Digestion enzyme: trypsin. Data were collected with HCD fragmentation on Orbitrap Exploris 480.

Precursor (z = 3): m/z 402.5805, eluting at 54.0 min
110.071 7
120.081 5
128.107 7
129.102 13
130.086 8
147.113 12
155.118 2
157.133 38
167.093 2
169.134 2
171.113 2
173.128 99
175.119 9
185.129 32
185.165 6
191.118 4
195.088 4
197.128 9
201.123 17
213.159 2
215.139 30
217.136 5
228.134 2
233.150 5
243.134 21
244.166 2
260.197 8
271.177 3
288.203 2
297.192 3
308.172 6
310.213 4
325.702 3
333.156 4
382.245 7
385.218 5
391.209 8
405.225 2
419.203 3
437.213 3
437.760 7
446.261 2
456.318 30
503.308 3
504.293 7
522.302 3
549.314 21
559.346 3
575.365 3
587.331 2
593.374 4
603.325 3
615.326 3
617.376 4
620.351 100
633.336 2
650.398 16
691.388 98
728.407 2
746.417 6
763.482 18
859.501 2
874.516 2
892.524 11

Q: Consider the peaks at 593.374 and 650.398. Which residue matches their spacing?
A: gap=57.024; residue=glycine (G); residue mass=57.021

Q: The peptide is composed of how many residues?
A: A total of 11 residues.

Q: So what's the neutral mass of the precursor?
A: 1204.720 Da, found by subtracting 1.00728 from the m/z and multiplying the difference by 3.

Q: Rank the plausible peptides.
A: TVLEIGHPVIK (99%)

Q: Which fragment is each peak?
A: 110.071 [immonium H], 129.102 [y1-H2O], 130.086 [y1-NH3], 147.113 [y1], 173.128 [a2], 201.123 [b2], 260.197 [y2], 297.192 [y5^2], 308.172 [internal IGH], 310.213 [internal PVI], 325.702 [y6^2], 382.245 [y7^2], 391.209 [internal GHPV], 405.225 [internal IGHP], 437.213 [internal EIGH], 437.760 [y8-H2O^2], 456.318 [y4], 503.308 [y9^2], 593.374 [y5], 650.398 [y6], 763.482 [y7], 874.516 [y8-H2O], 892.524 [y8]

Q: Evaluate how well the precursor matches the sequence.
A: Taking 402.5799 as the calculated m/z, the error equals +1.4 ppm.

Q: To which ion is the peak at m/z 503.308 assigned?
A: Ion: y9^2. m/z: 503.308. Corresponds to the last 9 residues (LEIGHPVIK), charge 2+.

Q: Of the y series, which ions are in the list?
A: y1, y2, y4, y5, y6, y7, y8 and y9.

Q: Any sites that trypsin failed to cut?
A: It has none.